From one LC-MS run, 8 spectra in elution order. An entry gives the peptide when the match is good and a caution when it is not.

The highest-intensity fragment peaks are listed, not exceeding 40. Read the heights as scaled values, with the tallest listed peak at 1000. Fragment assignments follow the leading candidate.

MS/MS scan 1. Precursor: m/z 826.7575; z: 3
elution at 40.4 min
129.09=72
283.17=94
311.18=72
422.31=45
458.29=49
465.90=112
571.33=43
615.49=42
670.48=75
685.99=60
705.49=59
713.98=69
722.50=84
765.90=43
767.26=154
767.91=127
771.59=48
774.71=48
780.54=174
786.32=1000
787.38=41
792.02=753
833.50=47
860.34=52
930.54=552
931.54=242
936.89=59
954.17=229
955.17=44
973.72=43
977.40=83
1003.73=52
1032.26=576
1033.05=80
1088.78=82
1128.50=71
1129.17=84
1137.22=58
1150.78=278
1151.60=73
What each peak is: 458.29 y4; 465.90 y8++; 571.33 y5; 615.49 y11++; 670.48 y6; 765.90 b14-H2O++; 833.50 y7; 930.54 y8; 931.54 y8 iso1; 954.17 y17++; 1003.73 y18++; 1032.26 y19++; 1088.78 y20++
ID: M(+57.02)NLGVGAYRDDNGKPYVLPSVR
How sure: 20%
Lower-ranked matches: (+57.02)-MNLGVGAYRDDNGKPYVLPSVR (confidence 15%); other (confidence 65%)

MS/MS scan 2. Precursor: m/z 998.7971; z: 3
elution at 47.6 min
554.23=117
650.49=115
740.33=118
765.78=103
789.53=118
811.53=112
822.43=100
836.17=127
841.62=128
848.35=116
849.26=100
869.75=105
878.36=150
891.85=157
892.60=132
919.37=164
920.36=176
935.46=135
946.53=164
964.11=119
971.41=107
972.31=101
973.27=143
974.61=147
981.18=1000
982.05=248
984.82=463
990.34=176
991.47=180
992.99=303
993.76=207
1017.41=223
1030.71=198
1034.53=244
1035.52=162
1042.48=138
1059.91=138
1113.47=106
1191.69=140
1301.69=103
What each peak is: 554.23 y5; 650.49 y13++; 740.33 y7; 765.78 y15++; 811.53 y8; 822.43 b7; 848.35 b15++; 935.46 b8; 971.41 y9; 981.18 y19++; 992.99 precursor-H2O+++; 1017.41 b9-NH3; 1030.71 y20++; 1034.53 b9; 1035.52 b9 iso1; 1042.48 y10; 1113.47 y11; 1301.69 b12
ID: (+43.01)-HVNGQDQIVPGLYAC(+57.02)GEAAC(+57.02)ASVHGANR
How sure: 35%
Lower-ranked matches: other (confidence 65%)

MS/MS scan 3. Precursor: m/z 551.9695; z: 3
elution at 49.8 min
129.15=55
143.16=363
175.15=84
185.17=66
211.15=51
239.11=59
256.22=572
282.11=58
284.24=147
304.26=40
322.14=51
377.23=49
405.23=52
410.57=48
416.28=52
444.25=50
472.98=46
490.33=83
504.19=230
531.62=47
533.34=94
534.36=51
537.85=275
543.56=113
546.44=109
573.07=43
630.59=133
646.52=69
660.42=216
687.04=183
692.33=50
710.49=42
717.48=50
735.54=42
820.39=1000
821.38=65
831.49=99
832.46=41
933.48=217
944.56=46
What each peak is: 175.15 y1; 282.11 b2; 304.26 y2; 377.23 b3-H2O; 405.23 y3; 416.28 y7++; 472.98 y8++; 504.19 y13+++; 533.34 y4; 573.07 y10++; 630.59 y11++; 646.52 y5; 687.04 y12++; 692.33 b6-H2O; 710.49 b6; 717.48 y6; 831.49 y7; 832.46 y7 iso1; 944.56 y8
ID: (+43.01)-THIDTVINALKTER
How sure: 80%
Lower-ranked matches: other (confidence 20%)

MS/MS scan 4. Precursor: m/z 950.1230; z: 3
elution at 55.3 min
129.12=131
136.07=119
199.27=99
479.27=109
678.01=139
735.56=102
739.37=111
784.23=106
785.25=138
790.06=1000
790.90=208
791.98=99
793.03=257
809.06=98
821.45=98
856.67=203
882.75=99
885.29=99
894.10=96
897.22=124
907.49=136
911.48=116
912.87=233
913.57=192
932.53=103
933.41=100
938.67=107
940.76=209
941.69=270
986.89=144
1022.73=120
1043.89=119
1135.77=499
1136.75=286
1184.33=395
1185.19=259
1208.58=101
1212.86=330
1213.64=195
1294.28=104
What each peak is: 479.27 y4; 735.56 a8 or y13-H2O++; 739.37 y6; 784.23 y14-H2O++; 793.03 y14++; 821.45 y15++; 940.76 y18-H2O++; 1022.73 b10; 1043.89 y19++
ID: HTGPGILSM(+57.02)ANAGPNTNGSQFFIC(+57.02)TAK
How sure: 15%
Lower-ranked matches: H(+57.02)TGPGILSMANAGPNTNGSQFFIC(+57.02)TAK (confidence 15%); (+57.02)-HTGPGILSMANAGPNTNGSQFFIC(+57.02)TAK (confidence 10%); other (confidence 60%)

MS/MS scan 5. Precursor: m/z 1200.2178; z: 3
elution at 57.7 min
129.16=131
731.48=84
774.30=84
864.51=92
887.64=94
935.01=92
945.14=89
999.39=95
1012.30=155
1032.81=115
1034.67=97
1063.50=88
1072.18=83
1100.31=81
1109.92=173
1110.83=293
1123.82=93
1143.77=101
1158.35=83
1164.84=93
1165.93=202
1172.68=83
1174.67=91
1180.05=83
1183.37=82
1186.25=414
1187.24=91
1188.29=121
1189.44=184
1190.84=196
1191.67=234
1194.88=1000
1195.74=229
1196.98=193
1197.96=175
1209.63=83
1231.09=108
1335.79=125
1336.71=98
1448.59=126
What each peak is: none made
ID: none found

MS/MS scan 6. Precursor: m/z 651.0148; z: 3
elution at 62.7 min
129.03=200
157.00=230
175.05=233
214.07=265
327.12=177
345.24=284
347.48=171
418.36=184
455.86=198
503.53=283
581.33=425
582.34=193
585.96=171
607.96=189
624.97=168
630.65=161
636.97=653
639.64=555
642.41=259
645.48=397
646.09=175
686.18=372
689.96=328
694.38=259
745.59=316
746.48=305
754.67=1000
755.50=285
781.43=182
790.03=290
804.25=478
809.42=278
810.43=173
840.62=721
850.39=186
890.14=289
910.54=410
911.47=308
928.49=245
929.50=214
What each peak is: 175.05 y1; 214.07 b2-H2O; 327.12 b3-H2O; 345.24 b3; 418.36 y3; 455.86 y7++ or b8-H2O++; 503.53 y12+++ or y8-H2O++; 581.33 y4 or b5; 585.96 y9++; 607.96 y15+++; 642.41 y10++; 686.18 y11++ or b12++; 694.38 y5; 754.67 y12++; 781.43 b7; 804.25 y13++; 809.42 y6; 810.43 y6 iso1; 910.54 y7; 928.49 b8
ID: (+43.01)-STLVHSLFLTDLYKDR
How sure: 75%
Lower-ranked matches: other (confidence 25%)

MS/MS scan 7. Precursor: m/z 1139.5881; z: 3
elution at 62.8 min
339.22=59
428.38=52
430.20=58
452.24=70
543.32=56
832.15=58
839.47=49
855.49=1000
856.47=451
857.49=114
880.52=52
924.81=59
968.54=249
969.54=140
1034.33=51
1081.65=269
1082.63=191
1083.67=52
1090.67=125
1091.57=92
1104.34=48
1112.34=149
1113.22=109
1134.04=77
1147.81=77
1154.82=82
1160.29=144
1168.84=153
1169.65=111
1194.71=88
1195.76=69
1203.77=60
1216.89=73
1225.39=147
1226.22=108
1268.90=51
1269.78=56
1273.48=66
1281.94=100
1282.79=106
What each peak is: 428.38 y7++; 430.20 b3; 543.32 b4; 832.15 b14++; 855.49 y7; 856.47 y7 iso1; 880.52 b7; 968.54 y8; 969.54 y8 iso1; 1081.65 y9; 1082.63 y9 iso1; 1090.67 b9; 1091.57 b9 iso1; 1112.34 b19++; 1168.84 b20++; 1194.71 y10; 1195.76 y10 iso1; 1225.39 b21++; 1281.94 b22++
ID: (+43.01)-IIC(+57.02)ILSHPIKNTNDANSC(+57.02)QIIIPQNQVNR
How sure: 35%
Lower-ranked matches: other (confidence 65%)

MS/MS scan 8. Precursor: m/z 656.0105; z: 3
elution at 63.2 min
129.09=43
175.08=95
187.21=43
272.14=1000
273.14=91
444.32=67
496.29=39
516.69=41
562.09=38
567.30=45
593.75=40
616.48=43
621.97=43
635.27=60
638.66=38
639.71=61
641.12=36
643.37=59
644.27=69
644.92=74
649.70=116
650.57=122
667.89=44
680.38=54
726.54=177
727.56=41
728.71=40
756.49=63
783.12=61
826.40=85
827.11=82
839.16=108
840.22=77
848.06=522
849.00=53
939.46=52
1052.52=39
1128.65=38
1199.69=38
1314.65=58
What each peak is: 175.08 y1; 272.14 y2; 496.29 b4; 567.30 b5; 649.70 precursor-H2O+++; 667.89 b12-H2O++; 680.38 b6; 726.54 b13++; 826.40 y7-NH3; 839.16 b15-H2O++; 848.06 b15++; 939.46 b8; 1052.52 b9
ID: (+43.01)-SLHDALC(+57.02)VLAQTVKDPR
How sure: 70%
Lower-ranked matches: other (confidence 30%)

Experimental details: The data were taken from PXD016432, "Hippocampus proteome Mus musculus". Organism(s): Mus musculus. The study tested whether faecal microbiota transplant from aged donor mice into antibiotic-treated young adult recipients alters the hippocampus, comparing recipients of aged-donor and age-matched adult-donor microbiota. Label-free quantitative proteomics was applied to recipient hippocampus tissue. The peptides come from proteins digested with trypsin. Mass spectrometer Orbitrap Fusion ETD, fragmentation HCD. Low-resolution MS/MS; allow 0.5 m/z on fragment masses.